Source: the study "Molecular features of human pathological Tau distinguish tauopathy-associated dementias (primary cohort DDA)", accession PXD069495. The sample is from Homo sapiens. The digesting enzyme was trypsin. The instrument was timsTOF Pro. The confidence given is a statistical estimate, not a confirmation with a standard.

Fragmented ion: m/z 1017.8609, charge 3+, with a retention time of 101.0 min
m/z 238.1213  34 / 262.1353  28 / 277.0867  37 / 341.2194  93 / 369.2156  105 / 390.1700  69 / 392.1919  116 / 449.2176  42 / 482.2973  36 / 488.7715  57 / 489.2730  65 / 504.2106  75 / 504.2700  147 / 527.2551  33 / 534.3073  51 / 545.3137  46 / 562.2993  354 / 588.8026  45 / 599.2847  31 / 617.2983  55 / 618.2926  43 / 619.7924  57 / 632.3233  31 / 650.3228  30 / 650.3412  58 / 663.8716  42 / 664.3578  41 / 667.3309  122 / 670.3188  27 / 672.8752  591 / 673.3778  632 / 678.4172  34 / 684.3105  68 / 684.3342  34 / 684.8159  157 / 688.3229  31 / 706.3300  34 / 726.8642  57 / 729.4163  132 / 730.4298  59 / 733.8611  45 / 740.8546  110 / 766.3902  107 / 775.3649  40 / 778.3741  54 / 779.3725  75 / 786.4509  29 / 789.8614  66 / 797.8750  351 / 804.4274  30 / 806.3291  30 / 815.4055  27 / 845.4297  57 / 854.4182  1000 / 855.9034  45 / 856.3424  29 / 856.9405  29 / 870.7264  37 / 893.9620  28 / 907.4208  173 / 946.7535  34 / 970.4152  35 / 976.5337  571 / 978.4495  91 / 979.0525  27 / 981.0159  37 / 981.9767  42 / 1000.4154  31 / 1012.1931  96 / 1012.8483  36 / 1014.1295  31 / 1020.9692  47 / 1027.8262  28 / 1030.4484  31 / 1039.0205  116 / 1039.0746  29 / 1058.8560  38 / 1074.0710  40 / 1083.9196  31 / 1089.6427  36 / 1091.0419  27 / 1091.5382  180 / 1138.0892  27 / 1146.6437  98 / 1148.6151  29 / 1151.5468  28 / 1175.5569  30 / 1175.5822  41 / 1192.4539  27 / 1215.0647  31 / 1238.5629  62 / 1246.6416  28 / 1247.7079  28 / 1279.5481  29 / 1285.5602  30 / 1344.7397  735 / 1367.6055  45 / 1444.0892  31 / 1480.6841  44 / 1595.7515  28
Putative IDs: {"[Delta:H(2)C(2)]-HVEGLSEEAIM[Oxidation]ELNLPTGIPIVYELDK": "75%", "none of these": "25%"}
Explained peaks: {"b15++": 854.4182, "y12+": 1344.7397, "y12++ isotope": 673.3778, "y12++": 672.8752, "y8+": 976.5337, "b5+": 562.2993, "b14++": 797.8750, "b10+": 1091.5382, "b8+": 907.4208, "y4+": 504.2700, "y13++": 729.4163, "y5+": 667.3309, "b3+": 392.1919, "b13++": 740.8546, "y6+": 766.3902, "internal LPTG": 369.2156, "y10+": 1146.6437, "prec-NH3+++": 1012.1931, "internal LNL": 341.2194, "b9+": 978.4495, "internal M[Oxidation]ELN": 504.2106, "internal IM[Oxidation]E": 390.1700, "b12++": 684.3105, "y8++ isotope": 489.2730, "b11+": 1238.5629, "y8++": 488.7715, "b11++": 619.7924, "b7+": 778.3741, "a5+": 534.3073, "y9++": 545.3137, "b12+": 1367.6055, "b13+": 1480.6841, "y12-H2O++": 663.8716, "b18++": 981.9767, "b4+": 449.2176, "y12-NH3++": 664.3578, "y17++": 981.0159, "internal M[Oxidation]E": 277.0867, "y2+": 262.1353}